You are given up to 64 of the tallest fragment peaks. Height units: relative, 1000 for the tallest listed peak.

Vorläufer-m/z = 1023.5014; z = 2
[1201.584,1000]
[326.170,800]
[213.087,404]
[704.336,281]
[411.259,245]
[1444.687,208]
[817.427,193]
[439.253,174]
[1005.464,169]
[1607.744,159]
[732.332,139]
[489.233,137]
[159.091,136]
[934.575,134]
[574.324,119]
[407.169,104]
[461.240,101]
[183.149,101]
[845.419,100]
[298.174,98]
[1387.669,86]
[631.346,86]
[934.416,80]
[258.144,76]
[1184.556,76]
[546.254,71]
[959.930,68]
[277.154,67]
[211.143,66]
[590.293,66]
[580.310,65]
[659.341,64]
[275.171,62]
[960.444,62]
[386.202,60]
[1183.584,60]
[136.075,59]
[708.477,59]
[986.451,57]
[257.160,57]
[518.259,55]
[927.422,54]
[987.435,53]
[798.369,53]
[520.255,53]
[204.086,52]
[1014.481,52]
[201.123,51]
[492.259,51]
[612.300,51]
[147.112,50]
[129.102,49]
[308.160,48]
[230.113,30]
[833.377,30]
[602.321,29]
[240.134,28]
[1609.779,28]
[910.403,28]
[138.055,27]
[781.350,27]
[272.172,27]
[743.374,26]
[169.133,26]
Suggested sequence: LPDIYGWPVATENWEQK
Certainty: firm, 99%
Theoretical neutral mass: 2044.9894 Da
Mass error: -0.6 ppm
Backbone bonds with an ion: 13 of 16
From protein: Neprilysin (MME, P08473)
Location: 161-177
Order taken from the database: L1-P2, P8-V9, W14-E15
Annotated peaks:
1201.58	y10
326.17	b3
213.09	PD internal
704.34	y5
411.26	a4
1444.69	y12
817.43	a7
439.25	b4
1005.46	y8
1607.74	y13
732.33	PDIYGW internal
489.23	PDIY internal
159.09	imm. W
574.32	a5
407.17	YGW internal
183.15	a2
845.42	b7
298.17	a3
1387.67	y11
631.35	a6
934.42	y7
258.14	y2-17
1184.56	y10-17
546.25	PDIYG internal
277.15	IY internal
211.14	b2
590.29	y4
659.34	b6
275.17	y2
386.20	y3-18
1183.58	y10-18
136.08	imm. Y
257.16	y2-18
520.26	IYGW internal
612.30	PVATEN internal
147.11	y1
129.10	y1-18
308.16	b3-18
833.38	y6
602.32	b5

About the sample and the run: The biological source of the sample is Homo sapiens. The sample: material: urine; clinical group: healthy; extract: protein fraction (ultrafiltration retentate, digested); fraction: fraction 3-5; method: LC-MS/MS, Q Exactive. Fragmentation = HCD.